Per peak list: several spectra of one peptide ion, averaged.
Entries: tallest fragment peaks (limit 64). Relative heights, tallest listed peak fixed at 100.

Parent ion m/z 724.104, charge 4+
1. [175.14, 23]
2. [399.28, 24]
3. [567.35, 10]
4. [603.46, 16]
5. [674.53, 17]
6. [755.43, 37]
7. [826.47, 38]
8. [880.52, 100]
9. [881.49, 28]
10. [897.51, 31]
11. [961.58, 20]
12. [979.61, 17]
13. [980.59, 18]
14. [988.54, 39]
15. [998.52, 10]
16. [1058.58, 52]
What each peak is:
y5: 603.46
y6: 674.53
b7: 755.43
b8: 826.47
b9-NH3: 880.52
b9-NH3 iso1: 881.49
b9: 897.51
y9: 961.58
b10-H2O: 980.59
b10: 998.52
y10: 1058.58
Match: KEEAEPAAATEAAPAPAETPSEAAVVEEK
Certainty: 0.90
Alternatives: none close
PTMs: none
Elemental formula: C123H197N31O49
Theoretical neutral mass: 2892.3876 Da
Matched intensity: 76%
Residues whose order the peaks leave open: K1-A7, E11-T19, S21-A23, V25-K29

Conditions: Organism of origin: Zea mays. Fragment ions were generated by HCD. MS2 resolution: low (0.5 m/z tolerance).